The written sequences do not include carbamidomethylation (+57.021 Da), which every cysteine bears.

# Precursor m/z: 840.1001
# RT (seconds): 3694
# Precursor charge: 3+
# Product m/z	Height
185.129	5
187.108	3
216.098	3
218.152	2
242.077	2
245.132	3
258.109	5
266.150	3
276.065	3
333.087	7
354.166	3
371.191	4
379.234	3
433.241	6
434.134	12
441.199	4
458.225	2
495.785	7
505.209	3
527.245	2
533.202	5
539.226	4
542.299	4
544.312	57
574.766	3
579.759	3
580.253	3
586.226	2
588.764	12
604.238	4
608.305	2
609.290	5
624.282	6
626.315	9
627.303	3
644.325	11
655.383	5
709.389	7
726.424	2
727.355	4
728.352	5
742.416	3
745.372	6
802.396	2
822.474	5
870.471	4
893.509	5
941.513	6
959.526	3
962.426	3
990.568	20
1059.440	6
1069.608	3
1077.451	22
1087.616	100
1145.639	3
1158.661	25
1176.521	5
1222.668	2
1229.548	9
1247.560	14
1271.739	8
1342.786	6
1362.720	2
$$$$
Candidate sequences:
1) QELSSVTGCDVAIAPPALYLSQAK (0.99)
Modifications: only the fixed ones; Elemental formula: C110H180N28O37S; Error: -0.0 ppm; Intensity explained: 83%; Species: Photorhabdus laumondii; Residues whose order the peaks leave open: Q1-E2, S5-V6, Y19-L20, S21-Q22, A23-K24
Fragment ions: {"y10": 1087.616, "y10²⁺": 544.312, "y11": 1158.661, "b10": 1077.451, "y9": 990.568, "b12": 1247.560, "internal TGCD": 434.134, "b6": 644.325, "b6-H2O": 626.315, "b12-H2O": 1229.548, "y12": 1271.739, "y6": 709.389, "y9²⁺": 495.785, "internal GCD": 333.087, "y13": 1342.786, "y4": 433.241, "b7": 745.372, "b10-H2O": 1059.440, "internal PPALYL": 655.383, "b2": 258.109, "y7": 822.474, "y8": 893.509, "b11": 1176.521, "b7-NH3": 728.352, "internal AI": 185.129, "b3": 371.191, "internal PPALY": 542.299, "b4-NH3": 441.199, "internal SQ": 216.098, "internal APP": 266.150, "internal IAPP": 379.234, "b3-NH3": 354.166, "b6-NH3": 627.303, "internal SV": 187.108, "internal CD": 276.065, "b9": 962.426, "y10-H2O": 1069.608, "b4": 458.225, "y2": 218.152, "b5-H2O": 527.245, "b8": 802.396}

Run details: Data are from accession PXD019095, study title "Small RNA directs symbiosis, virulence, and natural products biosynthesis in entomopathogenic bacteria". The material is from Photorhabdus laumondii. The sample was digested using trypsin. The peptides were measured on Q Exactive.